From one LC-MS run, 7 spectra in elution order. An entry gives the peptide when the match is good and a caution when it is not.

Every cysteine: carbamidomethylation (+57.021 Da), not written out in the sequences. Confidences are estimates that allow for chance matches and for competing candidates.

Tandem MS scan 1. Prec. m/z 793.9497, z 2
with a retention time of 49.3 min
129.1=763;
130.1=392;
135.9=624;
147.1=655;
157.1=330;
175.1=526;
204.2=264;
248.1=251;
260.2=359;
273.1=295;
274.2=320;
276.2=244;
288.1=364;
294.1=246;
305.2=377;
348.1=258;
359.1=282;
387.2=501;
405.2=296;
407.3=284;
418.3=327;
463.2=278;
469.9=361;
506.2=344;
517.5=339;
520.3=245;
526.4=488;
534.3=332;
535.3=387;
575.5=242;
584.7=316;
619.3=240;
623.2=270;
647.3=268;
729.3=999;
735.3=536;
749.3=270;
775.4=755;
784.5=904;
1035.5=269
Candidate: RPTTEPLKEIQFK
Reliability: probable
PTMs: none
Explained intensity: 20%
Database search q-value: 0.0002
Observed mass: 1585.885 Da
Residues the ladder does not order: R1-E9, I10-Q11
Ions assigned: a1 = 129.1 | y1 = 147.1 | y2-H2O = 276.2 | y2 = 294.1 | y3-NH3 = 405.2 | y4 = 535.3 | y5-NH3 or b11++ = 647.3 | b9-NH3 = 1035.5

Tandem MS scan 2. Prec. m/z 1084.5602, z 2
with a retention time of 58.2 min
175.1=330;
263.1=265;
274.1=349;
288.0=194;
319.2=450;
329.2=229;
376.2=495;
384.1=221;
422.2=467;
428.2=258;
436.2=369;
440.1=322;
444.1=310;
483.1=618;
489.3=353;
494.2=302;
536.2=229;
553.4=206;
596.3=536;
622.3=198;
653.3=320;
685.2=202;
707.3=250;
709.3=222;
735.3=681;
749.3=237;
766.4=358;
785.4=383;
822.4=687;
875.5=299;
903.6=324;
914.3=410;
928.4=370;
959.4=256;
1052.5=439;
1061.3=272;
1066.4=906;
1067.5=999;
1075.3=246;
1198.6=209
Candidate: TLNDAVEVKHADNALTFGPR
Reliability: probable
PTMs: none
Explained intensity: 16%
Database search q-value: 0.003
Observed mass: 2167.106 Da
Residues the ladder does not order: T1-D4, A5-K9, A11-D12, N13-P19
Ions assigned: y1 = 175.1 | y3 or b3 = 329.2 | b4 = 444.1 | b6-H2O = 596.3 | y8 = 875.5 | y10 = 1061.3 | precursor-H2O++ = 1075.3 | y11 = 1198.6

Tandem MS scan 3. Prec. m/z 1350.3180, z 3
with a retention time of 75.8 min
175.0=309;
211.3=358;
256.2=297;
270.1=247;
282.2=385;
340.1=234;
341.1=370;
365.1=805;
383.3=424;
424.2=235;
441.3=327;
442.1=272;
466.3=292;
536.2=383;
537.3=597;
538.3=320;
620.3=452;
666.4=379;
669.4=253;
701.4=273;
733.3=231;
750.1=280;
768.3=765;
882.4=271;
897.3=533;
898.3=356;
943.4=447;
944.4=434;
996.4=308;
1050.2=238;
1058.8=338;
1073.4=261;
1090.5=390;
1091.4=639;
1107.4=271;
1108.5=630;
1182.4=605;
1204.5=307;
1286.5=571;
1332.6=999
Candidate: KTPGNATIDVNAPGTPLATLPGDATSYEDNAVENNTTYR
Reliability: uncertain
Observed mass: 4047.932 Da
Ions assigned: y1 = 175.0 | y6 = 768.3 | y7 = 897.3 | y8 = 996.4 | y19++ = 1058.8 | b12 = 1182.4

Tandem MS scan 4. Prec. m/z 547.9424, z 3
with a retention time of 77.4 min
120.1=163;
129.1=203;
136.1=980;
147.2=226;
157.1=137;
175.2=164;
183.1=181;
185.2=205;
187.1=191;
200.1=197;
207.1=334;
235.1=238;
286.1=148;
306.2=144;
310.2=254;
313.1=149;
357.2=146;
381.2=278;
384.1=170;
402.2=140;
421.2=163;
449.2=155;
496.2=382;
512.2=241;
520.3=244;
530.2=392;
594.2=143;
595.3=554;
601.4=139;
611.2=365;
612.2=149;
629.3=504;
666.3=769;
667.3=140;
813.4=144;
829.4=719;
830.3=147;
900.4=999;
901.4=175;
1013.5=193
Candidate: GGSEAQVIAYAVDAYK
Reliability: secure
PTMs: none
Explained intensity: 71%
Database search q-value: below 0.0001
Observed mass: 1640.805 Da
Residues the ladder does not order: G1-A5
Ions assigned: y1-H2O = 129.1 | immonium Y = 136.1 | y1 = 147.2 | y2 = 310.2 | b4-H2O = 313.1 | y3 = 381.2 | b5-H2O = 384.1 | b5 = 402.2 | y4 = 496.2 | b6-H2O = 512.2 | b6 = 530.2 | y5 = 595.3 | b7-H2O = 611.2 | b7 = 629.3 | y6 = 666.3 | y6 M+1 = 667.3 | b9 = 813.4 | y7 = 829.4 | y7 M+1 = 830.3 | y8 = 900.4 | y8 M+1 = 901.4 | y9 = 1013.5

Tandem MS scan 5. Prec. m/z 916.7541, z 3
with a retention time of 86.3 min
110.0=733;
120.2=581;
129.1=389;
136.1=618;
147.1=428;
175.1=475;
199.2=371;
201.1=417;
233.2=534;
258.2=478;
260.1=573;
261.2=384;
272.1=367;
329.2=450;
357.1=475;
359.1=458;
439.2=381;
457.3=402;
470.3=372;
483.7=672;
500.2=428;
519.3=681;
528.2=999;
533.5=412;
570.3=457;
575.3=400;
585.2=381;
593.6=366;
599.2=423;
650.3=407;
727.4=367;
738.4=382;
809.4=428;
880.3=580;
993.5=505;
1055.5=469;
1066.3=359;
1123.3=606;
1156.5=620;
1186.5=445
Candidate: TMSHAAQVASAMILAAAGHEDDFM[+15.9949]TR
Reliability: probable
PTMs: oxidation on M24
Explained intensity: 40%
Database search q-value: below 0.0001
Observed mass: 2747.240 Da
Residues the ladder does not order: T1-M2, S3-H4, V8-A11, L14-A17, H19-D22, F23-T25
Ions assigned: immonium H = 110.0 | immonium F = 120.2 | y1 = 175.1 | b2 = 233.2 | b4 = 457.3 | b5 = 528.2 | y4 = 570.3 | b6 = 599.2 | b13++ = 650.3 | b7 = 727.4 | b8-NH3 = 809.4 | b11 = 1055.5 | y8 = 1066.3 | y9 = 1123.3 | b12 = 1186.5

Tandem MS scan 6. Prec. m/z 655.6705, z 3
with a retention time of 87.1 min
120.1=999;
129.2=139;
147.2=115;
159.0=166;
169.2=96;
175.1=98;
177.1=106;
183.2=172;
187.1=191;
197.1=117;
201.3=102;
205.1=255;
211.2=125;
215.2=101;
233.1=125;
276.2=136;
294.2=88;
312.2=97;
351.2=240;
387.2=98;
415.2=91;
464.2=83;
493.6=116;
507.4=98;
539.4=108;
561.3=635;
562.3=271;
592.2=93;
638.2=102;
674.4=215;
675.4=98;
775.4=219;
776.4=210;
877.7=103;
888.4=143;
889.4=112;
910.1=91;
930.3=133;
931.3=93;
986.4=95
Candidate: FGAM[+15.9949]THDLGMLTLPIGFK
Reliability: favoured
Could also be: FGAMTHDLGM[+15.9949]LTLPIGFK [outside chance]
Same sequence; the site is what is uncertain.
Observed mass: 1963.990 Da
Ions assigned under the best match: immonium F = 120.1 | y1-H2O = 129.2 | y1 = 147.2 | a2 = 177.1 | b2-H2O = 187.1 | b2 = 205.1 | b3 or y2-H2O = 276.2 | y2 = 294.2 | y3 = 351.2 | y4 = 464.2 | y5 = 561.3 | y5 M+1 = 562.3 | y6 = 674.4 | y6 M+1 = 675.4 | y7 = 775.4 | y8 = 888.4 | b17++ = 910.1

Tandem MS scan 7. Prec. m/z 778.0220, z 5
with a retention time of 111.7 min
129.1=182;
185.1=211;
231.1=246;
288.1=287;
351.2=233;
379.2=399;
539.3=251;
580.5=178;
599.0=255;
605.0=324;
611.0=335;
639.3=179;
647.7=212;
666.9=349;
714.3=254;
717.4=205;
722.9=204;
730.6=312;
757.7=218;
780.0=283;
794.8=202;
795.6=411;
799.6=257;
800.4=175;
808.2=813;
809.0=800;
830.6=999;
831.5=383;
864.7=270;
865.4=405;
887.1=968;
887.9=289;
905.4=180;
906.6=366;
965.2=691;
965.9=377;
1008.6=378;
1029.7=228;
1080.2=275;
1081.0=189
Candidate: GLAHPLKPVVM[+15.9949]LGNNGLTEGVLAEIEQALEHHELIK
Reliability: probable
PTMs: oxidation on M11
Explained intensity: 46%
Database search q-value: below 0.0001
Observed mass: 3885.074 Da
Residues the ladder does not order: G1-H4, P5-K7, P8-M11, L12-N14, N15-G16, G20-V21, A23-E24, I25-L29, E30-H31, H32-K36
Ions assigned: y1-H2O = 129.1 | a4 = 351.2 | b4 = 379.2 | b11++ = 580.5 | y5 = 639.3 | b7 = 717.4 | b14++ = 722.9 | y12++ = 730.6 | b16++ = 808.2 | y14++ = 830.6 | b17++ = 864.7 | y15++ = 887.1 | y7 = 905.4 | y17++ = 965.2 | y18++ = 1029.7 | y19++ = 1080.2

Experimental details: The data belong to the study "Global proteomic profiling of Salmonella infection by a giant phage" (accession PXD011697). Derived from Salmonella phage SPN3US. Peptides were generated by digestion with trypsin. Instrument of acquisition: Orbitrap Fusion Lumos. Fragment tolerance: 0.5 m/z.